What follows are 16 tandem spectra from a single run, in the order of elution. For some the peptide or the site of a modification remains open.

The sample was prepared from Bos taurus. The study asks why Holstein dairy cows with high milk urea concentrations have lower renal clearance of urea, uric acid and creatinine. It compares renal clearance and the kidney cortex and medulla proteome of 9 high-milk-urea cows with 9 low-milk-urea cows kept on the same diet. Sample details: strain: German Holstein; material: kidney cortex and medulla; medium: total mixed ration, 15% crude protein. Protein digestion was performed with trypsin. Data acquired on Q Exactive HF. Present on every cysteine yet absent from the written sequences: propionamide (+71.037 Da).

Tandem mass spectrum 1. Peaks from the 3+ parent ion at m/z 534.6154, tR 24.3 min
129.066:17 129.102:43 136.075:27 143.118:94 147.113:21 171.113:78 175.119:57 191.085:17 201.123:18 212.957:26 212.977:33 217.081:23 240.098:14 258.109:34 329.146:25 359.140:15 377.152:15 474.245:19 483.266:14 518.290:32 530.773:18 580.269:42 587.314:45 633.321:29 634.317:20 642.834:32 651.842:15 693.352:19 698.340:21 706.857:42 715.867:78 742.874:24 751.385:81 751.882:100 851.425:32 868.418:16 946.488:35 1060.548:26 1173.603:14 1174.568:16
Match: VAEQLNGQKDTLER via the M+1 peak (prob. 99%)
Neutral mass: 1600.824 Da (M+1 peak)
Fragment annotation:
751.882: y13++ isotope
143.118: a2
751.385: y13++
715.867: y12++
171.113: b2
175.119: y1
587.314: y10++
706.857: y12-H2O++
946.488: y8
258.109: internal EQ
518.290: y4
642.834: y11-NH3++
633.321: y5
1060.548: y9
329.146: internal AEQ
742.874: y13-NH3++
217.081: internal DT
530.773: y9++
240.098: internal EQ-H2O

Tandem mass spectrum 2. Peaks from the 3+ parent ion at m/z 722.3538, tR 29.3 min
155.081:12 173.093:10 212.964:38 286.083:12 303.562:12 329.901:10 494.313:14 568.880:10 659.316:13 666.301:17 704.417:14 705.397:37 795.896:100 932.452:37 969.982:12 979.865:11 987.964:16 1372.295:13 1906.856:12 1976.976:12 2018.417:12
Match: ATQCVPQEEIRDDNPHLK via the M+1 peak (prob. 60%)
Neutral mass: 2164.040 Da (M+1 peak)
Fragment annotation:
795.896: y13++
932.452: y15++
987.964: y16-NH3++
494.313: y4
155.081: b2-H2O
173.093: b2

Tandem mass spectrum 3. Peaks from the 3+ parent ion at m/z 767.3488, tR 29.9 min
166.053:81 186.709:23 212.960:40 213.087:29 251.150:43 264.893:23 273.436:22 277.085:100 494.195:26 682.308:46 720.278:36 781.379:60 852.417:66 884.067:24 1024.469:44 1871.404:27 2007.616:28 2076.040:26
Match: LHEGSSAVAN[Deamidated]GVEEKAPEAQEM[Oxidation] (prob. 90%)
Organism: Bos taurus; Neutral mass: 2299.025 Da
Fragment annotation:
277.085: y2-H2O
166.053: y1
852.417: b9
781.379: b8
682.308: b7
1024.469: b11
251.150: b2
720.278: y6
494.195: y4

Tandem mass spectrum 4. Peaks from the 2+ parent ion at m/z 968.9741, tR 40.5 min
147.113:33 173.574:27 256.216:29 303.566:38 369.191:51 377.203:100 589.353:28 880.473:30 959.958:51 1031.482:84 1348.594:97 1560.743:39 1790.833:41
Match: RPDFQTTGQW[Oxidation]DVITEK (prob. 40%)
Neutral mass: 1935.934 Da
Fragment annotation:
377.203: y3
1348.594: b11
1031.482: b9
369.191: b3
959.958: precursor-H2O++
1790.833: b15
1560.743: b13
147.113: y1
589.353: y5

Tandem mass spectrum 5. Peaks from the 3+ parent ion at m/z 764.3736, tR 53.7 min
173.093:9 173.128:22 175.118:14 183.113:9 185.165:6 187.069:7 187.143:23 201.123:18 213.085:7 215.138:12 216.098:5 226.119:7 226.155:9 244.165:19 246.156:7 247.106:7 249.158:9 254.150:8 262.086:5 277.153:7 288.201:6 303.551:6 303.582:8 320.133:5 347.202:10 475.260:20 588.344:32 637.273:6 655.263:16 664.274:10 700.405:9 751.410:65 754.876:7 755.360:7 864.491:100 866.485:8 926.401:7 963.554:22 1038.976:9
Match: VTASCTYEGENTVLYLQTAR via the M+1 peak (prob. 99%)
Organism: Bos taurus; Neutral mass: 2290.099 Da (M+1 peak)
Fragment annotation:
864.491: y7
751.410: y6
588.344: y5
963.554: y8
173.128: a2
475.260: y4
244.165: a3
201.123: b2
175.118: y1
347.202: y3
249.158: internal LY-CO
173.093: internal TA
183.113: b2-H2O
254.150: b3-H2O
246.156: y2
187.069: internal EG
277.153: internal LY
926.401: b8
216.098: internal NT
262.086: internal SC

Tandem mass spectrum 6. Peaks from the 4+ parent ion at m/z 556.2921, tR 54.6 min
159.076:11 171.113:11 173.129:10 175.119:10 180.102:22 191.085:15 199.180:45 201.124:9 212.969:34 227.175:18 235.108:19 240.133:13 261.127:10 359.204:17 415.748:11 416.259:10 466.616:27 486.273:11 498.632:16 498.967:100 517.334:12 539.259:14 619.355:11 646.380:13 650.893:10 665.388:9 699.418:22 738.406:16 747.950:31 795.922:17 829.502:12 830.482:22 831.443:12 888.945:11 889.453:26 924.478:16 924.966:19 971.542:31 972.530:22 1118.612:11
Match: ILM[Oxidation]ADADGATKFPDIEKLEK via the M+1 peak (prob. 99%)
Organism: Bos taurus; Neutral mass: 2221.139 Da (M+1 peak)
Fragment annotation:
199.180: a2
971.542: y8
889.453: y16++ isotope
227.175: b2
795.922: y14++
924.478: y17++
738.406: y13++
646.380: y5
517.334: y4
831.443: y15++
888.945: y16++
486.273: y8++
1118.612: y9

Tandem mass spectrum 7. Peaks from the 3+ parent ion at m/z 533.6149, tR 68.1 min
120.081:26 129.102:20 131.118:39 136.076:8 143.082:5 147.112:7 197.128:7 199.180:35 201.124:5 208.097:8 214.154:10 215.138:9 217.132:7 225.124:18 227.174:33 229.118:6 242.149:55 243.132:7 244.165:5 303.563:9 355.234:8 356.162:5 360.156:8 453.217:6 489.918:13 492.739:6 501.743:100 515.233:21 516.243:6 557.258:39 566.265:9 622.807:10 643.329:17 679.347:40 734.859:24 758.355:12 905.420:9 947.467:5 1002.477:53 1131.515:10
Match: LQLLEPFDKWD[Dehydrated]GR (prob. 85%)
Organism: Bos taurus; Neutral mass: 1597.823 Da
Fragment annotation:
501.743: y8++
242.149: b2
1002.477: y8
679.347: y11++
557.258: y9-H2O++
199.180: internal LL-CO
227.174: internal LL
120.081: F immonium
734.859: y12-NH3++
515.233: y4
225.124: b2-NH3
643.329: y5
758.355: y6
1131.515: y9
622.807: y10++
214.154: a2
566.265: y9++
215.138: internal LE-CO
905.420: y7
360.156: internal PFD
355.234: b3
243.132: internal LE
453.217: y7++
492.739: y8-H2O++

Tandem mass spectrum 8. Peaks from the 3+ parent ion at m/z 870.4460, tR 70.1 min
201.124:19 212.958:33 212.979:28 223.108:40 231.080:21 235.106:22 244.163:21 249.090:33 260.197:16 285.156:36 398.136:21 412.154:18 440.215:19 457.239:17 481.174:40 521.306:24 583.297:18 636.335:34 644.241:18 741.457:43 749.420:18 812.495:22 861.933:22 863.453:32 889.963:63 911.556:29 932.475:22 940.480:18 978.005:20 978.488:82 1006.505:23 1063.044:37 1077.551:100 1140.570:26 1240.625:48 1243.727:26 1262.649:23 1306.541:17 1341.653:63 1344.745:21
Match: AENGLLMTPCYTANFVAPEVLKR via the M+1 peak (prob. 65%) / AEN[Deamidated]GLLMTPCYTANFVAPEVLKR (prob. 20%)
The extra dalton could be deamidation or an isotope peak.
Neutral mass: 2608.316 Da (M+1 peak)
Fragment annotation for the first candidate:
889.963: y15++
741.457: y6
911.556: y8
1243.727: y11
521.306: y9-NH3++
812.495: y7
1344.745: y12
940.480: y16++

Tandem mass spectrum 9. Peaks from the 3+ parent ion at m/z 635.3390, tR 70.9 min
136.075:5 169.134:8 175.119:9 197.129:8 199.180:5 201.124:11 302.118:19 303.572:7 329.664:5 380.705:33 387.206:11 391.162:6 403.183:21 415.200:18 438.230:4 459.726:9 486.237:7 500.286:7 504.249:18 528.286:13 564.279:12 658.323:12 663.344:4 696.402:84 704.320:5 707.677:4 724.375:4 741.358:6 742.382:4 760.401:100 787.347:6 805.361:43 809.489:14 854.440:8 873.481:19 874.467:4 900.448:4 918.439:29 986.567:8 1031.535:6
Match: ITMAAPGM[Dioxidation]ILLPVLM[Oxidation]ER (prob. 25%) / ITM[Dioxidation]AAPGMILLPVLM[Oxidation]ER (prob. 15%)
The site of the modification is ambiguous.
Neutral mass: 1902.995 Da
Fragment annotation for the first candidate:
760.401: y6
696.402: y6-CH4SO
805.361: b8
380.705: y6++
918.439: b9
873.481: y7
809.489: y7-CH4SO
564.279: y4
175.119: y1
197.129: b2-H2O
986.567: y8
787.347: b8-H2O
1031.535: b10
663.344: y5
900.448: b9-H2O
742.382: y6-H2O

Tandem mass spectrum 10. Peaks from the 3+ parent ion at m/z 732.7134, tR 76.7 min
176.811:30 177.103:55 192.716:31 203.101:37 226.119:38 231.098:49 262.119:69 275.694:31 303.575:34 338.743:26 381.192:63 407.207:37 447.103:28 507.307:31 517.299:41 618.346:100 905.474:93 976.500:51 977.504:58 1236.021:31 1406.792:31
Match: GFGFPQAGLITEACITEVAAK via the M+2 peak (prob. 90%)
Neutral mass: 2195.118 Da (M+2 peak)
Fragment annotation:
618.346: y6
905.474: y8
262.119: b3
977.504: y9 isotope
177.103: a2
976.500: y9
231.098: internal TE
517.299: y5
226.119: internal PQ
203.101: internal TE-CO

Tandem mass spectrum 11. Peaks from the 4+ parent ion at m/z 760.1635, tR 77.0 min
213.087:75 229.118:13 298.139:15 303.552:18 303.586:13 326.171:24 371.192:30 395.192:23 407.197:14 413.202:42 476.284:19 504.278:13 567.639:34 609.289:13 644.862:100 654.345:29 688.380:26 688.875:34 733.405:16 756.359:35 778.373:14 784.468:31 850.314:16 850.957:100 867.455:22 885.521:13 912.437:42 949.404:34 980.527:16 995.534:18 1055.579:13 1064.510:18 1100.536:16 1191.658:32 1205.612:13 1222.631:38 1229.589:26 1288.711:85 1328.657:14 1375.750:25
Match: LAADPSVVNLGQGLPDISPPVYVKEELSK via the M+2 peak (prob. 90%)
Neutral mass: 3036.625 Da (M+2 peak)
Fragment annotation:
644.862: y11++
850.957: y15++
1288.711: y11
213.087: internal DP
413.202: internal PDIS
1222.631: b13
688.875: y12++ isotope
567.639: y15+++
1191.658: y10
371.192: b4
654.345: b7
688.380: y12++
1375.750: y12
326.171: internal LPD
867.455: b9
995.534: y8
980.527: b10
733.405: y6
229.118: internal DI
1205.612: b13-NH3

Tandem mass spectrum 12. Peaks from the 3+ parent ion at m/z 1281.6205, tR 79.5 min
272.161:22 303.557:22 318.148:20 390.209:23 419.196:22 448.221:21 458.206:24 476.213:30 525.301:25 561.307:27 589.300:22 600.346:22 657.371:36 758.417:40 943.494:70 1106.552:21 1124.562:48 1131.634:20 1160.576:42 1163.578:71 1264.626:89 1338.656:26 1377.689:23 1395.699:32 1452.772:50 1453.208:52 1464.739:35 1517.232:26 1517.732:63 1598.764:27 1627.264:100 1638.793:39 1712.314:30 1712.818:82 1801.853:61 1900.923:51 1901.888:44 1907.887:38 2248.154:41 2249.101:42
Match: LSAM[Oxidation]GLGYEDIDEIAPHIVYCSITGYGQTGPLSQR via the M+1 peak (prob. 99%)
Organism: Bos taurus; Neutral mass: 3841.840 Da (M+1 peak)
Fragment annotation:
1627.264: y29++
1264.626: y12
1712.818: y31++ isotope
1163.578: y11
943.494: y9
1517.732: y27++ isotope
1801.853: y16
1900.923: y17
1124.562: y20++
758.417: y7
1638.793: y15
657.371: y6
1464.739: y14
476.213: b5
1712.314: y31++
1598.764: y28++
561.307: a6
1338.656: y24++
1517.232: y27++
525.301: b6-CH4SO
458.206: b5-H2O
390.209: y3
272.161: b3
600.346: y5
419.196: b4
589.300: b6
448.221: a5
1106.552: y10
318.148: internal M[Oxidation]GL

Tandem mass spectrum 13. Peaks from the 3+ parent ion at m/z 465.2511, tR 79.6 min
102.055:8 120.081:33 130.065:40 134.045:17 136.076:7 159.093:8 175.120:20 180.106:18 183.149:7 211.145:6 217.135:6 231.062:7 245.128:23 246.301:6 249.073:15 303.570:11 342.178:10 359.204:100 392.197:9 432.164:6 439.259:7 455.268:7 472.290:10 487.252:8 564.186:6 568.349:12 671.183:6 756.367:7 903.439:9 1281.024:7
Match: FPFIEWTIPSR via the M+1 peak (prob. 99%)
Organism: Bos taurus; Neutral mass: 1392.731 Da (M+1 peak)
Fragment annotation:
359.204: y3
120.081: F immonium
245.128: b2
175.120: y1
180.106: y3++
342.178: y3-NH3
472.290: y4
392.197: b3
903.439: b7-H2O
102.055: E immonium
487.252: internal PFIE
159.093: W immonium
455.268: y4-NH3
183.149: internal IP-CO
211.145: internal IP
217.135: a2

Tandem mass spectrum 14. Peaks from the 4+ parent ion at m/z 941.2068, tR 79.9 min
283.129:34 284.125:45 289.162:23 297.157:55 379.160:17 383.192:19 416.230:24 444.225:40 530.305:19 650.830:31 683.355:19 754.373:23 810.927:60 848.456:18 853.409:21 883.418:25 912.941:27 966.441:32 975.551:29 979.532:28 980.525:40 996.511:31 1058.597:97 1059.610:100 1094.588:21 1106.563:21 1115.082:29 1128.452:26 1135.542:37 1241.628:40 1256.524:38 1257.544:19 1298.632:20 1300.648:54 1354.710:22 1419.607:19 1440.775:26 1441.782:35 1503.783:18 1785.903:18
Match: NAAAAAAM[Oxidation]YGGYAGYIPQAFPAAAIQVPIHDVYQTY via the M+1 peak (prob. 55%)
Neutral mass: 3760.798 Da (M+1 peak)
Fragment annotation:
1256.524: b14
1135.542: y9
283.129: y2
1115.082: y20++
1106.563: y20-NH3++
1419.607: b15
1785.903: y16

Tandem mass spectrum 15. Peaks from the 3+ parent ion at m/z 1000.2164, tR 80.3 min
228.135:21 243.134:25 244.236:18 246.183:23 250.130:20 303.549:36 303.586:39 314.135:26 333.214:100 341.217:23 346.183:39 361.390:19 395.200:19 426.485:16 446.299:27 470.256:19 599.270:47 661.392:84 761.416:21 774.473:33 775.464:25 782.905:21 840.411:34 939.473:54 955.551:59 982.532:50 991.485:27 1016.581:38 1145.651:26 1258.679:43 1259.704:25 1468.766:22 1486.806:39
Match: SILDTVGELQVIELNLNQNQISQISVK via the M+3 peak (prob. 55%) / SILDTVGELQVIELN[Deamidated]LNQNQISQISVK via the M+2 peak (prob. 35%)
The extra dalton could be deamidation or an isotope peak.
Organism: Bos taurus; Neutral mass: 2997.627 Da (M+3 peak)
Fragment annotation for the first candidate:
333.214: y3
661.392: y6
1258.679: y11
1016.581: y9
774.473: y7
446.299: y4
341.217: internal LQV
246.183: y2
1468.766: y13-NH3

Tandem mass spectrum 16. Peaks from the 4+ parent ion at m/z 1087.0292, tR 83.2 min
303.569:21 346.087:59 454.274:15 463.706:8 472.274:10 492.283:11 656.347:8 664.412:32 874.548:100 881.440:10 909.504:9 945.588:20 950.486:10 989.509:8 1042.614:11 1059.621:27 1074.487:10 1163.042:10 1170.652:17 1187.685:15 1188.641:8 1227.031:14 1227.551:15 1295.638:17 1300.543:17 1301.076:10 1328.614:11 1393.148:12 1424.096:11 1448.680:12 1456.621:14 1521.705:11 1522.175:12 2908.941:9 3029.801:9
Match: DDDLN[Deamidated]SFSSADLKDFSSHQVNEFLAQMLQNAPLPLGHIK via the M+2 peak (prob. 50%) / DDDLNSFSSADLKDFSSHQVN[Deamidated]EFLAQMLQNAPLPLGHIK via the M+2 peak (prob. 30%) / DDDLNSFSSADLKDFSSHQ[Deamidated]VNEFLAQMLQNAPLPLGHIK via the M+2 peak (prob. 10%)
Organism: Bos taurus; Neutral mass: 4344.088 Da (M+2 peak)
Fragment annotation for the first candidate:
874.548: y8
346.087: b3
664.412: y6
1059.621: y10
945.588: y9
1170.652: y11-NH3
1300.543: b23++
1295.638: y35+++
1187.685: y11
454.274: y4
1456.621: b26++
1227.031: b22++
1522.175: b27++
1042.614: y10-NH3